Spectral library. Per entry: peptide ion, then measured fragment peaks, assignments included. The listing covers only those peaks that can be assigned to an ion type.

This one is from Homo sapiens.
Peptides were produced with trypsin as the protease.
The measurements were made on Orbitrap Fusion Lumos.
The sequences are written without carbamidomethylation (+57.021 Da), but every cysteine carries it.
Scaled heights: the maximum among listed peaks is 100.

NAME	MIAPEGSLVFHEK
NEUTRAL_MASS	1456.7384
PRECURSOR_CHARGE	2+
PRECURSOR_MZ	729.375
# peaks
129.101  17.4 [y1-H2O+]
130.085  4.2 [y1-NH3+]
141.101  6.6 [int AP-CO]
147.111  9.7 [y1+]
169.096  6.5 [int AP]
199.105  21.3 [int PE-CO]
201.121  5.8 [int SL]
217.134  100.0 [a2+]
227.100  16.1 [int PE]
245.129  48.7 [b2+]
258.143  8.9 [y2-H2O+]
276.156  6.3 [y2+]
284.120  8.3 [int PEG]
285.130  5.8 [int FH]
316.166  11.8 [b3+]
413.210  22.4 [y3+]
560.275  25.3 [y4+]
562.784  6.2 [y10-H2O++]
571.788  50.5 [y10++]
583.305  7.9 [int PEGSLV]
607.305  17.0 [y11++]
659.345  15.0 [y5+]
720.863  5.3 [prec-NH3++]
772.420  9.1 [y6+]
859.447  9.2 [y7+]
916.470  47.0 [y8+]
1027.500  8.9 [b10-H2O+]
1142.563  60.9 [y10+]
1213.593  23.8 [y11+]
1326.682  4.5 [y12+]
Confidence in the match: 99%